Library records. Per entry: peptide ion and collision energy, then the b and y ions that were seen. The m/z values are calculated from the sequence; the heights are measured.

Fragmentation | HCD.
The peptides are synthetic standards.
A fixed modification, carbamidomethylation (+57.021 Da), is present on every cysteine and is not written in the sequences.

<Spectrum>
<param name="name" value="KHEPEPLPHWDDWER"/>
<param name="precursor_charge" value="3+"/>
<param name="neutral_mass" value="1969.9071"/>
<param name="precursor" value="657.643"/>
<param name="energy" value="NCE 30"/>
<peaks>
  <peak x="175.119" int="16" annotation="y_1"/>
  <peak x="266.161" int="25" annotation="b_2"/>
  <peak x="359.680" int="6" annotation="b_6 2+"/>
  <peak x="395.204" int="24" annotation="b_3"/>
  <peak x="416.222" int="4" annotation="b_7 2+"/>
  <peak x="490.241" int="31" annotation="y_3"/>
  <peak x="522.220" int="17" annotation="y_7 2+"/>
  <peak x="533.277" int="12" annotation="b_9 2+"/>
  <peak x="570.747" int="100" annotation="y_8 2+"/>
  <peak x="605.268" int="17" annotation="y_4"/>
  <peak x="621.299" int="13" annotation="b_5"/>
  <peak x="627.289" int="3" annotation="y_9 2+"/>
  <peak x="675.815" int="59" annotation="y_10 2+"/>
  <peak x="720.295" int="24" annotation="y_5"/>
  <peak x="740.336" int="3" annotation="y_11 2+"/>
  <peak x="741.344" int="5" annotation="b_12 2+"/>
  <peak x="788.863" int="85" annotation="y_12 2+"/>
  <peak x="831.436" int="28" annotation="b_7"/>
  <peak x="853.384" int="18" annotation="y_13 2+"/>
  <peak x="906.374" int="63" annotation="y_6"/>
  <peak x="921.913" int="13" annotation="y_14 2+"/>
  <peak x="1043.433" int="23" annotation="y_7"/>
  <peak x="1140.486" int="70" annotation="y_8"/>
  <peak x="1350.623" int="15" annotation="y_10"/>
  <peak x="1576.718" int="4" annotation="y_12"/>
</peaks>
</Spectrum>

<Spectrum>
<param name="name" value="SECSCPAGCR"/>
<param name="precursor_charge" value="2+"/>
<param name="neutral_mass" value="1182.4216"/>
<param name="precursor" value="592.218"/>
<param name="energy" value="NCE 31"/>
<peaks>
  <peak x="175.119" int="4" annotation="y_1"/>
  <peak x="217.082" int="21" annotation="b_2"/>
  <peak x="280.634" int="2" annotation="y_5 2+"/>
  <peak x="335.150" int="2" annotation="y_2"/>
  <peak x="360.649" int="4" annotation="y_6 2+"/>
  <peak x="377.113" int="14" annotation="b_3"/>
  <peak x="392.171" int="12" annotation="y_3"/>
  <peak x="463.208" int="6" annotation="y_4"/>
  <peak x="464.145" int="3" annotation="b_4"/>
  <peak x="484.181" int="16" annotation="y_8 2+"/>
  <peak x="548.702" int="1" annotation="y_9 2+"/>
  <peak x="560.261" int="100" annotation="y_5"/>
  <peak x="720.292" int="31" annotation="y_6"/>
  <peak x="807.324" int="47" annotation="y_7"/>
  <peak x="967.354" int="36" annotation="y_8"/>
</peaks>
</Spectrum>

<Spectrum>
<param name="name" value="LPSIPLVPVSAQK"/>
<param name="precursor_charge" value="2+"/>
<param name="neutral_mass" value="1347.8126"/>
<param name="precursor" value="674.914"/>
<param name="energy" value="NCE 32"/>
<peaks>
  <peak x="147.113" int="4" annotation="y_1"/>
  <peak x="211.144" int="23" annotation="b_2"/>
  <peak x="275.171" int="2" annotation="y_2"/>
  <peak x="298.176" int="50" annotation="b_3"/>
  <peak x="346.208" int="2" annotation="y_3"/>
  <peak x="411.260" int="12" annotation="b_4"/>
  <peak x="433.241" int="8" annotation="y_4"/>
  <peak x="469.787" int="11" annotation="y_9 2+"/>
  <peak x="526.329" int="2" annotation="y_10 2+"/>
  <peak x="618.372" int="4" annotation="y_12 2+"/>
  <peak x="629.362" int="58" annotation="y_6"/>
  <peak x="720.465" int="2" annotation="b_7"/>
  <peak x="728.430" int="10" annotation="y_7"/>
  <peak x="841.514" int="4" annotation="y_8"/>
  <peak x="938.567" int="100" annotation="y_9"/>
  <peak x="1051.651" int="3" annotation="y_10"/>
  <peak x="1138.683" int="7" annotation="y_11"/>
  <peak x="1235.736" int="1" annotation="y_12"/>
</peaks>
</Spectrum>